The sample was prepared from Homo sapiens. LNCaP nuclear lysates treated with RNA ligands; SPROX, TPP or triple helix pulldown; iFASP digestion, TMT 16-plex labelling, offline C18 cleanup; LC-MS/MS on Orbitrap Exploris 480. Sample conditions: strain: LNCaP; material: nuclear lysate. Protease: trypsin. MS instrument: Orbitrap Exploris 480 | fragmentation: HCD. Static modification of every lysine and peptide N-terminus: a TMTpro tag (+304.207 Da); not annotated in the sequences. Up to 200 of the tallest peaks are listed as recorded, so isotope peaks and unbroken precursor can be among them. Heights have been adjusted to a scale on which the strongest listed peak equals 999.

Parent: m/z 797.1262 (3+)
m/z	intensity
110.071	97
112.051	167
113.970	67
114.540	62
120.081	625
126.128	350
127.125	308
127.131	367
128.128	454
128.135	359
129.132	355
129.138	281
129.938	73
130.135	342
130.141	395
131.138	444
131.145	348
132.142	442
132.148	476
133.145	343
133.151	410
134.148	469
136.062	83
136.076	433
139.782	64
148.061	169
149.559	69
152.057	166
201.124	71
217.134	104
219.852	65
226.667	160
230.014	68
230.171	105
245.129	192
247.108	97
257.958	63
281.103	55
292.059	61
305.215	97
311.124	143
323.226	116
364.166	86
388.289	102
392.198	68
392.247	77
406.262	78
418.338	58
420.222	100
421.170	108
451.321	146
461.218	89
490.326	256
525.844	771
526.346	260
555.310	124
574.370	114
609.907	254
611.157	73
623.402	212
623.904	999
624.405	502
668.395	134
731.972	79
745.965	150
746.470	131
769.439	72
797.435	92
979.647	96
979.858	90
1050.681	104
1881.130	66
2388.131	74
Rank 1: EKLAPVPFFSLLQYE
Estimated probability: 0.99
Elemental formula: C103[13C]14H179N19[15N]4O29; Precursor error: -0.9 ppm; Bond coverage: 7 of 14; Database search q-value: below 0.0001; From protein: Adenine phosphoribosyltransferase (APRT, P07741); Location: 166-180; Organism: Homo sapiens; Observed mass: 2388.357 Da
Peak annotations: 623.90 [b6²⁺] | 525.84 [b4²⁺] | 120.08 [imm F] | 624.41 [b6²⁺ 13C] | 132.15 [tag reporter] | 134.15 [tag reporter] | 128.13 [tag reporter] | 131.14 [tag reporter] | 132.14 [tag reporter] | 136.08 [imm Y] | 133.15 [tag reporter] | 130.14 [tag reporter] | 127.13 [tag reporter] | 128.14 [tag reporter] | 129.13 [tag reporter] | 126.13 [tag reporter] | 131.15 [tag reporter] | 133.15 [tag reporter] | 130.14 [tag reporter] | 127.13 [tag reporter] | 129.14 [tag reporter] | 526.35 [b4²⁺ 13C] | 490.33 [b3²⁺] | 245.13 [internal PF] | 148.06 [y1] | 745.97 [b8²⁺] | 311.12 [y2] | 746.47 [b8²⁺ 13C] | 574.37 [b5²⁺] | 421.17 [y3-H2O] | 217.13 [internal PF-CO] | 1050.68 [b4] | 305.22 [tag ion] | 979.65 [b3] | 406.26 [a1] | 201.12 [internal SL] | 392.20 [internal PFF]